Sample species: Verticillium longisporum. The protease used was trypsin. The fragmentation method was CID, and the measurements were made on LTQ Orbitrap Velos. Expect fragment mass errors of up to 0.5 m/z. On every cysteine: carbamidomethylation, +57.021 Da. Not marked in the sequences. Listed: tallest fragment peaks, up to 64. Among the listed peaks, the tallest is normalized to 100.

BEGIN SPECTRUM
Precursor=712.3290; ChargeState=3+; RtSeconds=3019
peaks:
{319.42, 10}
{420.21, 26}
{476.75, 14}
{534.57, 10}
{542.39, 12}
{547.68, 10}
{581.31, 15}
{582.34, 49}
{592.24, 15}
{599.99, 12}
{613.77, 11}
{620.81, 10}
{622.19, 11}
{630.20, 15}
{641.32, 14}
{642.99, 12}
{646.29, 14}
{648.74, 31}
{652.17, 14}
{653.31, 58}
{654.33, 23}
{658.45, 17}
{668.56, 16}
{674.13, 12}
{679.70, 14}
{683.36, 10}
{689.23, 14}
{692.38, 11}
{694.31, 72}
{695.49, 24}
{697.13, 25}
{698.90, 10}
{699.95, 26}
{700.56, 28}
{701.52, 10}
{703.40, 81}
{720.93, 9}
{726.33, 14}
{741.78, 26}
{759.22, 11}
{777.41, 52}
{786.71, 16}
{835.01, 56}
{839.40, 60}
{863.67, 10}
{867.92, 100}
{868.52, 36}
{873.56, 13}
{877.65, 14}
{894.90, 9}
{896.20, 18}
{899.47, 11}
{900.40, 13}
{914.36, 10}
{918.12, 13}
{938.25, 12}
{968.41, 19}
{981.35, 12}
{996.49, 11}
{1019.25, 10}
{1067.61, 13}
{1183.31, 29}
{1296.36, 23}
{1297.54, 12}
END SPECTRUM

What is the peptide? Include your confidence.
VTQYAYQDVDIWADEYR (near certain)

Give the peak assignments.
839.40 [y6], 653.31 [y5], 835.01 [b14(2+)], 777.41 [b13(2+)], 582.34 [y4], 648.74 [b11(2+)], 741.78 [b12(2+)], 420.21 [y6(2+)], 654.33 [y5 iso1], 968.41 [y15(2+)], 592.24 [b10(2+)], 641.32 [y10(2+)], 726.33 [b6], 1067.61 [y8], 981.35 [b16(2+)], 899.47 [b15(2+)], 534.57 [y8(2+) or b9(2+)]